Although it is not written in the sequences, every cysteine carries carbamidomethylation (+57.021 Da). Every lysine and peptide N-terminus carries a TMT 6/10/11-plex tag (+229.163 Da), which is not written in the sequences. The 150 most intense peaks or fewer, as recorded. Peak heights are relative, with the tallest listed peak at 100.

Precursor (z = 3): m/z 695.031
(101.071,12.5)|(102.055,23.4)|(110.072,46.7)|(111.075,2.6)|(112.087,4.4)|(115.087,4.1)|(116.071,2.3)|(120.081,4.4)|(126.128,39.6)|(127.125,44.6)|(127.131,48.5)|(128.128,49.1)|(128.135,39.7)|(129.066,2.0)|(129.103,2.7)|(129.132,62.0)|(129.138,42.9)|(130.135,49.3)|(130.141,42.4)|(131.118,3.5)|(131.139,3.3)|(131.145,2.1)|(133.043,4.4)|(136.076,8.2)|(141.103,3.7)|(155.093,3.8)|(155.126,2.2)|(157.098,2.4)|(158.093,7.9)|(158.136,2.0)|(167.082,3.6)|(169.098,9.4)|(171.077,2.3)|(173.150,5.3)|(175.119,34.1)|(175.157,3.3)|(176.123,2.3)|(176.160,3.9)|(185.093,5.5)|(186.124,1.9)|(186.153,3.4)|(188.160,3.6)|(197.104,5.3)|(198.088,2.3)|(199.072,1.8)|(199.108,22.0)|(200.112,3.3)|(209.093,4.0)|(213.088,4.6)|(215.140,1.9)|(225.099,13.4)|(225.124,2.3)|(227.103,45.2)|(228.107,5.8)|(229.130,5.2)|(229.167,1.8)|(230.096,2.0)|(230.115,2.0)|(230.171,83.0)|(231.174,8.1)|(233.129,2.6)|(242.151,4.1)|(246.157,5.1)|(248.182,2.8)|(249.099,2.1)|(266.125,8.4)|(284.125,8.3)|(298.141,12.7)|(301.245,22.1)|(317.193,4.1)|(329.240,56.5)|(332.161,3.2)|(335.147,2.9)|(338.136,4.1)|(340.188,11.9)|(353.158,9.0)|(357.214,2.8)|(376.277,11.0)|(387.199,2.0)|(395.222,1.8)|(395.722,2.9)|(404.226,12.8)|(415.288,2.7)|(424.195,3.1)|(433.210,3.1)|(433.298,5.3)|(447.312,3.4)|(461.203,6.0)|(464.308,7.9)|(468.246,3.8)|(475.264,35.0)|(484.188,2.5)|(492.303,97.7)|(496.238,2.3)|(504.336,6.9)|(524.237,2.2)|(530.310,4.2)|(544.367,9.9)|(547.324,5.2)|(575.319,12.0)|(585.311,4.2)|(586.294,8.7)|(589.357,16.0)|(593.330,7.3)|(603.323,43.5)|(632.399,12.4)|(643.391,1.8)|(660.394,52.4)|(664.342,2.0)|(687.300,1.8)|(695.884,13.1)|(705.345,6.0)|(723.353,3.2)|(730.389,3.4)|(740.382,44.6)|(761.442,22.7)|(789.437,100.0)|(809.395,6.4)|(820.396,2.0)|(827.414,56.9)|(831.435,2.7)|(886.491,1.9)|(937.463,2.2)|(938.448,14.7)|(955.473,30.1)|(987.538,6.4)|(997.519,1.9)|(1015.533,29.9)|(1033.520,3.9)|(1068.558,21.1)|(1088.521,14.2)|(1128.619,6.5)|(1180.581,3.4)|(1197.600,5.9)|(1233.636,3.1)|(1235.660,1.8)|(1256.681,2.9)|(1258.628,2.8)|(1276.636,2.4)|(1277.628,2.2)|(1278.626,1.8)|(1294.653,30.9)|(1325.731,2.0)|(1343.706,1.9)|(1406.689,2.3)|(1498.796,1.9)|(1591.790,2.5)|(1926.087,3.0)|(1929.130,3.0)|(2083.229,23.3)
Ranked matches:
#1 VYPAEPELQSHQASAAR | firm, 99%
Molecular formula: C88[13C]4H144N25[15N]O29 | Source protein: Acyl-CoA dehydrogenase family member 10 (ACAD10, Q6JQN1) | Residues: 678-694 | Protein's organism: Homo sapiens | Order not fixed by the main ion series: none
Fragment matches: 101.071 [immonium Q] | 102.055 [immonium E] | 110.072 [immonium H] | 111.075 [immonium H M+1] | 112.087 [immonium R-NH3] | 126.128 [reporter ion] | 127.125 [reporter ion] | 127.131 [reporter ion] | 128.128 [reporter ion] | 128.135 [reporter ion] | 129.132 [reporter ion] | 129.138 [reporter ion] | 130.135 [reporter ion] | 130.141 [reporter ion] | 131.139 [reporter ion] | 131.145 [reporter ion] | 136.076 [immonium Y] | 141.103 [internal-PA-CO] | 158.093 [y1-NH3+] | 169.098 [internal-PA] | 175.119 [y1+] | 176.123 [y1+ M+1] | 197.104 [internal-SH-CO] | 199.108 [internal-EP-CO] | 200.112 [internal-EP-CO M+1] | 209.093 [internal-EP-H2O] | 225.099 [internal-SH] | 227.103 [internal-EP] | 228.107 [internal-EP M+1] | 229.130 [y2-NH3+] | 230.115 [internal-ASA] | 230.171 [cleaved tag] | 231.174 [cleaved tag M+1] | 242.151 [internal-LQ] | 246.157 [y2+] | 266.125 [internal-HQ] | 298.141 [internal-PAE] | 301.245 [a1+] | 317.193 [y3+] | 329.240 [b1+] | 332.161 [internal-YPA] | 335.147 [internal-QSH-H2O] | 340.188 [internal-PEL] | 353.158 [internal-QSH] | 387.199 [y4-NH3+] | 404.226 [y4+] | 424.195 [internal-SHQA] | 461.203 [internal-YPAE] | 464.308 [a2+] | 468.246 [internal-PELQ] | 475.264 [y5+] | 492.303 [b2+] | 524.237 [internal-PAEPE] | 585.311 [y6-H2O+] | 586.294 [y6-NH3+] | 589.357 [b3+] | 603.323 [y6+] | 632.399 [a4+] | 660.394 [b4+] | 723.353 [y7-NH3+] | 740.382 [y7+] | 761.442 [a5+] | 789.437 [b5+] | 827.414 [y8+] | 831.435 [b13-H2O++] | 886.491 [b6+] | 937.463 [y9-H2O+] | 938.448 [y9-NH3+] | 955.473 [y9+] | 987.538 [a7+] | 997.519 [b7-H2O+] | 1015.533 [b7+] | 1068.558 [y10+] | 1128.619 [b8+] | 1180.581 [y11-NH3+] | 1197.600 [y11+] | 1256.681 [b9+] | 1276.636 [y12-H2O+] | 1294.653 [y12+] | 1343.706 [b10+] | 1591.790 [y15+]

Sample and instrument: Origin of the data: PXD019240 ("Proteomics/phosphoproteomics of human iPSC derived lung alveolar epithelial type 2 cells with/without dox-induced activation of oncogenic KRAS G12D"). Sample origin: Homo sapiens. The proteins had been digested by trypsin. Tandem mass spectra were obtained on Q Exactive HF-X. Fragment peaks have been charge-reduced to 1+ wherever their charge could be determined.